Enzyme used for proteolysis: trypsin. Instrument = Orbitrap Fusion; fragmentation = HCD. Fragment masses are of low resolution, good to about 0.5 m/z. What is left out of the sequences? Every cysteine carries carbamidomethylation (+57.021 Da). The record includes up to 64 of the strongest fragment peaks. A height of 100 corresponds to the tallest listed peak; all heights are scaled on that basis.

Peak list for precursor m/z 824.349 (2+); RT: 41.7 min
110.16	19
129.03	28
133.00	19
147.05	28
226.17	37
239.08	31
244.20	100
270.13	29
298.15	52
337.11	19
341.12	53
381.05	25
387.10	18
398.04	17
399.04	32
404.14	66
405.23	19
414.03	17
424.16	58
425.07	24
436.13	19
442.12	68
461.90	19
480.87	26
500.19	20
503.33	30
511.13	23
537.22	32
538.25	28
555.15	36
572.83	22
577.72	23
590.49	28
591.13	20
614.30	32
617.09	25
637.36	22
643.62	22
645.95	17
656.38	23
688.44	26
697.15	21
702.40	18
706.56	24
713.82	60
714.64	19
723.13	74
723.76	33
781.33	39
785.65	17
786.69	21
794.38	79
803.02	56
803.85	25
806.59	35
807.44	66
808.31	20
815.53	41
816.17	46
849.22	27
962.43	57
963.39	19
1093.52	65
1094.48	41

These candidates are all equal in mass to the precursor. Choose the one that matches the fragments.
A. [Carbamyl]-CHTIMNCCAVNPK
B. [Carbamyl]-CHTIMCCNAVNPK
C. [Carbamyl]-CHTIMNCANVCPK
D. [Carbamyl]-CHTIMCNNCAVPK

Answer: C

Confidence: strong, 85%
Ion assignments:
147.05 → y1
244.20 → y2
404.14 → y3
503.33 → y4
688.44 → y6
962.43 → y8
1093.52 → y9
723.13 → y12(2+)
341.12 → b2
442.12 → b3
555.15 → b4
480.87 → b7(2+)
129.03 → y1-H2O
226.17 → y2-H2O
387.10 → y3-NH3
424.16 → b3-H2O
537.22 → b4-H2O
815.53 → p-H2O(2+)
110.16 → H immonium
405.23 → y3 M+1
963.39 → y8 M+1
1094.48 → y9 M+1